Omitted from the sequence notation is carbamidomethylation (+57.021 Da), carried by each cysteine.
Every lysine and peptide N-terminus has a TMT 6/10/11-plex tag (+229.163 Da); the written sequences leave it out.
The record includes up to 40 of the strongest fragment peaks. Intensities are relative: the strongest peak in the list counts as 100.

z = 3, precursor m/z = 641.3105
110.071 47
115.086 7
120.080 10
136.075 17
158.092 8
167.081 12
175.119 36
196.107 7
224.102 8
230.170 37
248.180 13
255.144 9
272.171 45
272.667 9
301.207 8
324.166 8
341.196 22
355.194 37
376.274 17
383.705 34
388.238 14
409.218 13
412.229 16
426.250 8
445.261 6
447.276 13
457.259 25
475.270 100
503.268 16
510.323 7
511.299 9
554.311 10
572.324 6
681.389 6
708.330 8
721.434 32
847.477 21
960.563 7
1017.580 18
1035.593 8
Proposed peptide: ASSPHGLGS[Phospho]PLVAS[Phospho]PR
Confidence: 0.99
Mods: phosphorylation on S9 and phosphorylation on S14
Formula: C74[13C]4H131N22[15N]O29P2
Calculated monoisotopic mass: 1920.9063 Da
Intensity explained: 71%
Cleavages seen: 8 of 15
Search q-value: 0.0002
From protein: Tensin-4 (TNS4, Q8IZW8)
Position in protein: 240-255
Taxon: Homo sapiens
Measured neutral mass: 1920.910 Da
Order taken from the database: L7-S14
Matched peaks: 110.07 Imm-H, 158.09 y1-NH3, 175.12 y1, 230.17 intact tag, 255.14 y2-NH3, 272.17 y2, 301.21 b1, 341.20 y3-H3PO4, 355.19 b5++, 383.71 b6++, 388.24 b2, 412.23 y4-H3PO4, 447.28 a3, 457.26 b3-H2O, 475.27 b3, 503.27 b9-H3PO4++, 511.30 y5-H3PO4, 554.31 b4-H2O, 572.32 b4, 721.43 y7-H3PO4

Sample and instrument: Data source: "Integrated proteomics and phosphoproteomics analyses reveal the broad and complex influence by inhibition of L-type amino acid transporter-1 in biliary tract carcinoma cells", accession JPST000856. Source organism: Homo sapiens. Recorded for this sample: strain: KKU-100; material: biliary tract cancer cells; extract: IMAC phosphopeptide enrichment. Digestion was done with trypsin. The mass spectrometer was Q Exactive.